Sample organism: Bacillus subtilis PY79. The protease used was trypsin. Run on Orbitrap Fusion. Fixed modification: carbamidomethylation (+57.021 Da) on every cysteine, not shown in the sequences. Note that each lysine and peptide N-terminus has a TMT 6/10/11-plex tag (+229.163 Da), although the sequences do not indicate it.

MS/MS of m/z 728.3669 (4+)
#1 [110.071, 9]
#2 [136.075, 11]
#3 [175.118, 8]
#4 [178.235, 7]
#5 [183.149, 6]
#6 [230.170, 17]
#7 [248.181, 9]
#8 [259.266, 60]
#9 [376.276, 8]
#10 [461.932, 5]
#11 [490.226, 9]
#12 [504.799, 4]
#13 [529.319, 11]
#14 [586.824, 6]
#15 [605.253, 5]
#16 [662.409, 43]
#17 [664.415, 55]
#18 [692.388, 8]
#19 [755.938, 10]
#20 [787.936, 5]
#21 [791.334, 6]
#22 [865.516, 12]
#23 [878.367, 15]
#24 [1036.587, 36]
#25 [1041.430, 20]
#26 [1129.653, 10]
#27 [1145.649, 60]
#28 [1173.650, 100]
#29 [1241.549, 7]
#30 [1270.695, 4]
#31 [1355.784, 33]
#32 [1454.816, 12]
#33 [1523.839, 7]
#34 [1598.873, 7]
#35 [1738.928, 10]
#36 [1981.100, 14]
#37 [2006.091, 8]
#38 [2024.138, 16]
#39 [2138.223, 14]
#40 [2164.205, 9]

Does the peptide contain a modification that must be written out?
Yes, specifically deamidation on N3.

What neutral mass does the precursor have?
2909.438 Da, found by subtracting 1.00728 from the m/z and multiplying the difference by 4.

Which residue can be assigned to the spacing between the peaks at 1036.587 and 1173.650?
Difference 137.063, in line with histidine (H) (residue mass 137.059).

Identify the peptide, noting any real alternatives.
1) KYN[+0.9840]GGGHPLASGASIYSWDEADR (prob. 98%)

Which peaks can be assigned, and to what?
* 1173.650 = b7
* 1145.649 = a7
* 1036.587 = b6
* 1041.430 = y8
* 230.170 = intact tag
* 878.367 = y7
* 865.516 = b3
* 1454.816 = b10
* 136.075 = Y immonium
* 1738.928 = b14-H2O
* 490.226 = y4
* 110.071 = H immonium
* 175.118 = y1
* 692.388 = b9²⁺
* 1523.839 = b11-H2O
* 1241.549 = y10
* 1598.873 = b12
* 791.334 = y6
* 461.932 = b9³⁺
* 605.253 = y5
* 1270.695 = b8

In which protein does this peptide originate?
Bifunctional oligoribonuclease and PAP phosphatase NrnA (nrnA, O34600), residues 278 to 300.